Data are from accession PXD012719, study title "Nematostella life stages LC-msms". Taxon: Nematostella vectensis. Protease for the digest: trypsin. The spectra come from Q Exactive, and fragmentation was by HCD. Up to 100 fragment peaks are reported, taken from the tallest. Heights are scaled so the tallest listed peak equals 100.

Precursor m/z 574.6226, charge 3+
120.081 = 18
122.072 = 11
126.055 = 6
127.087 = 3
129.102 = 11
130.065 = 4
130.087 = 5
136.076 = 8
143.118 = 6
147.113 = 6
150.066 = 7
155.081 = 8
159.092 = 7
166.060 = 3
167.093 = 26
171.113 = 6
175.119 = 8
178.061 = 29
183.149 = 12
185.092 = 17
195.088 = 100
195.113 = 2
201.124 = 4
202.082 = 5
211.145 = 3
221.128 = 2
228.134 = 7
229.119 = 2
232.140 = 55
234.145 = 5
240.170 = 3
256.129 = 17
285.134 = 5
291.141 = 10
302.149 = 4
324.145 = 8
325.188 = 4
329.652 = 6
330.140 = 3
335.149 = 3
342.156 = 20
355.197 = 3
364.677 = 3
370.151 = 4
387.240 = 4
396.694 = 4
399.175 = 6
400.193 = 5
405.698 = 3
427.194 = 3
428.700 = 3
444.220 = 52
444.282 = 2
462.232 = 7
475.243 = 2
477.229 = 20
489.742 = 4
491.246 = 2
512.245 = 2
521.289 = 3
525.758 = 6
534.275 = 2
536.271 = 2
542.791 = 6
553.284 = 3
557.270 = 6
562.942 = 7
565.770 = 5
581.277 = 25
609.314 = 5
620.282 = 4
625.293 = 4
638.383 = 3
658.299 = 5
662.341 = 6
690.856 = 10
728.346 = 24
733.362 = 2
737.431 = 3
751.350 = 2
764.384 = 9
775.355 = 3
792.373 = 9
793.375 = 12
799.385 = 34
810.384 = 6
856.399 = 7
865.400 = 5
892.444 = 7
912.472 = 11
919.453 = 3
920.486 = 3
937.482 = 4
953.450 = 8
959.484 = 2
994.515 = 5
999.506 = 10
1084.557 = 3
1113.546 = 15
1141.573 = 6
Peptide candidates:
1) GHFGPINSLAFHPDGR (confidence 0.99)
PTMs: none; Elemental formula: C78H112N24O21; Theoretical neutral mass: 1720.8434 Da; Matched intensity: 65%; Backbone bonds with an ion: 12 of 15; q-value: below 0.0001; Protein match: Eukaryotic translation initiation factor 3 subunit I (v1g239264, A7RM20); Location: 279-294; Organism: Nematostella vectensis; Residues whose order the peaks leave open: G1-H2, P5-I6, P13-D14
Annotation:
| m/z | ion |
|---|---|
| 120.081 | F immonium |
| 127.087 | int GP-CO |
| 155.081 | int GP |
| 167.093 | a2 |
| 175.119 | y1 |
| 183.149 | int PI-CO |
| 195.088 | b2 |
| 201.124 | int SL |
| 202.082 | int NS |
| 211.145 | int PI |
| 228.134 | int IN |
| 232.140 | y2 |
| 285.134 | int HF |
| 291.141 | y5^2+ |
| 302.149 | int FGP |
| 324.145 | b3-H2O |
| 325.188 | int PIN |
| 330.140 | y3-NH3 |
| 342.156 | b3 |
| 364.677 | y6^2+ |
| 396.694 | b8-H2O^2+ |
| 399.175 | b4 |
| 400.193 | y7^2+ |
| 405.698 | b8^2+ |
| 427.194 | y4-NH3 |
| 444.220 | y4 |
| 462.232 | b9^2+ |
| 491.246 | y9-H2O^2+ |
| 557.270 | y10^2+ |
| 581.277 | y5 |
| 609.314 | b6 |
| 662.341 | y12^2+ |
| 690.856 | y13^2+ |
| 728.346 | y6 |
| 764.384 | y14^2+ |
| 792.373 | b8-H2O |
| 793.375 | b8-NH3 |
| 799.385 | y7 |
| 810.384 | b8 |
| 912.472 | y8 |
| 994.515 | b10 |
| 999.506 | y9 |
| 1113.546 | y10 |
| 1141.573 | b11 |